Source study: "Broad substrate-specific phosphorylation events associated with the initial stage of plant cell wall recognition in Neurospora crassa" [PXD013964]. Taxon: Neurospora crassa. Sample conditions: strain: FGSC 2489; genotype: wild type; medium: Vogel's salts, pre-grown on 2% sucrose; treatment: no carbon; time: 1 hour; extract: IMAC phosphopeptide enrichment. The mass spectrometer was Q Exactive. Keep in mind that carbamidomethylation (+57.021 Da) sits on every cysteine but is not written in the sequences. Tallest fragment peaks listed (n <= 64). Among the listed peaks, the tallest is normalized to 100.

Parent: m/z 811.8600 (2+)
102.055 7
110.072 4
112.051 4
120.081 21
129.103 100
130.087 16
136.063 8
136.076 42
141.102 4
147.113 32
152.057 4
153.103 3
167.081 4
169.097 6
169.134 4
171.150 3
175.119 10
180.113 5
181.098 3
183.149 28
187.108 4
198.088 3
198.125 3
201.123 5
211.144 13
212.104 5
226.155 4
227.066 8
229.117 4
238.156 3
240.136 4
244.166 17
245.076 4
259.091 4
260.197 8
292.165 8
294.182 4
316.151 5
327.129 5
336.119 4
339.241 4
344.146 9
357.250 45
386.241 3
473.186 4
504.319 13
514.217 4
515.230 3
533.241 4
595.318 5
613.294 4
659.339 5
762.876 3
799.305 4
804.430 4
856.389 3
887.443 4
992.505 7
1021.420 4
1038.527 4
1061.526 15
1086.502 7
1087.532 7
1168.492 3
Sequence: DGYKS(ph)STGNEFPIK
ID confidence: 95%
Mass error: +1.8 ppm
Explained intensity: 57%
Neutral mass: 1621.705 Da
Order taken from the database: D1-Y3, K4-S5, S6-T7, G8-E10
Peak annotations:
| m/z | ion |
|---|---|
| 102.055 | imm. E |
| 120.081 | imm. F |
| 129.103 | y1-H2O |
| 130.087 | y1-NH3 |
| 136.076 | imm. Y |
| 147.113 | y1 |
| 260.197 | y2 |
| 336.119 | b3 |
| 339.241 | y3-H2O |
| 357.250 | y3 |
| 504.319 | y4 |
| 533.241 | b5-H3PO4 |
| 595.318 | y11-H3PO4²⁺ |
| 762.876 | parent-H3PO4²⁺ |
| 804.430 | y7 |
| 992.505 | y9 |
| 1021.420 | b10-H3PO4 |
| 1061.526 | y10-H3PO4 |
| 1168.492 | b11-H3PO4 |